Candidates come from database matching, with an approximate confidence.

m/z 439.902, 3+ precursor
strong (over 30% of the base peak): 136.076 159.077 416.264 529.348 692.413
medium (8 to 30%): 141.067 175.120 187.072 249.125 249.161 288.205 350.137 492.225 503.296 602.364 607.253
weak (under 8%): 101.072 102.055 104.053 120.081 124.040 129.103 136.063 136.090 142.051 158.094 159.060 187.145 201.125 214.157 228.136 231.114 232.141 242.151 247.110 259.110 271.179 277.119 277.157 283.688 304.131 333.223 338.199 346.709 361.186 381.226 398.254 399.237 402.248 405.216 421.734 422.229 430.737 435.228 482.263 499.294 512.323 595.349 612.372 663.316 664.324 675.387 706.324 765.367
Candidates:
  QLKEIVDMEGR (0.90)
Modified residues: none; Cleavages seen: 8 of 10; Source protein: Carbamoyl phosphate synthase large chain (carB, A0A4P6HKI8); Residues the ladder does not order: Q1-L2, K3-E4
Assigned peaks:
| m/z | ion |
|---|---|
| 175.120 | y1 |
| 607.253 | y5 |
| 492.225 | y4 |
| 102.055 | immonium E |
| 361.186 | y3 |
| 232.141 | y2 |
| 595.349 | b5-NH3 |
| 104.053 | immonium M |
| 482.263 | b4-NH3 |
| 706.324 | y6 |
| 612.372 | b5 |
| 242.151 | b2 |
| 158.094 | y1-NH3 |
| 101.072 | a1 |
| 499.294 | b4 |
| 304.131 | y5^2 |
| 214.157 | a2 |

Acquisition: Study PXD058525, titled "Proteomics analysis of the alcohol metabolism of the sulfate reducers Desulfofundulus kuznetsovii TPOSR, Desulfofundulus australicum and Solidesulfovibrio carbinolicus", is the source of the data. Sample conditions: material: cells; genotype: wild type; treatment: electron donor: methanol; dose: 20 mM; medium: sulfate basal medium with cobalt and vitamin B12; time: mid-exponential phase. The protease here was trypsin. The mass spectrometer used was Orbitrap Exploris 480, with HCD as the fragmentation method.